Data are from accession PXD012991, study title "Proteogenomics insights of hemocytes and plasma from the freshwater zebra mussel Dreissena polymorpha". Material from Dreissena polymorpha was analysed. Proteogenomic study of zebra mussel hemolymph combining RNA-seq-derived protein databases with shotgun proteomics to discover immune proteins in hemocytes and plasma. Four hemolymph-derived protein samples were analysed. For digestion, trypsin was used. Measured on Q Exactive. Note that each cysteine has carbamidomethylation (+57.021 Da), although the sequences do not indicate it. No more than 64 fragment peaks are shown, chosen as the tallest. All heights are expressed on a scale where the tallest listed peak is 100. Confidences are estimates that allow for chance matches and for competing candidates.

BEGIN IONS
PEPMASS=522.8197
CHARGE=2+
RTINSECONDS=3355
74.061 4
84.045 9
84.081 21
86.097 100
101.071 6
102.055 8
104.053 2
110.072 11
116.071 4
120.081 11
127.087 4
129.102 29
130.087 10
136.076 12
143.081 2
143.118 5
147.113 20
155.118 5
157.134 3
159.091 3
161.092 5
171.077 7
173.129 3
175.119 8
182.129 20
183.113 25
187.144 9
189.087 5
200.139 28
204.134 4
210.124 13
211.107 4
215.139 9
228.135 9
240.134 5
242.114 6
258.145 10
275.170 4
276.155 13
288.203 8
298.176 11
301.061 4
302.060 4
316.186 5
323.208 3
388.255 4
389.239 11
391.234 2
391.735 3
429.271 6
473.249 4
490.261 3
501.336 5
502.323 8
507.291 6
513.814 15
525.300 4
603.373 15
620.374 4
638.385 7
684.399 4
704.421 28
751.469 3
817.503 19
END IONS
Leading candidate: QVITTLLEK (99%)
PTMs: none | Elemental formula: C47H85N11O15 | Calculated monoisotopic mass: 1043.6227 Da | Precursor error: +2.1 ppm | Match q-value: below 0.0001
Peak assignments: 74.061 imm. T, 84.045 imm. E-H2O, 84.081 imm. K-NH3, 86.097 imm. L/I, 101.071 a1, 102.055 imm. E, 129.102 y1-H2O, 130.087 y1-NH3, 147.113 y1, 187.144 int IT-CO, 200.139 a2, 210.124 b2-H2O, 211.107 b2-NH3, 215.139 int IT, 228.135 b2, 258.145 y2-H2O, 276.155 y2, 298.176 int ITT-H2O, 316.186 int ITT, 323.208 b3-H2O, 389.239 y3, 429.271 int ITTL, 502.323 y4, 513.814 precursor-H2O²⁺, 525.300 b5-H2O, 603.373 y5, 638.385 b6-H2O, 704.421 y6, 751.469 b7-H2O, 817.503 y7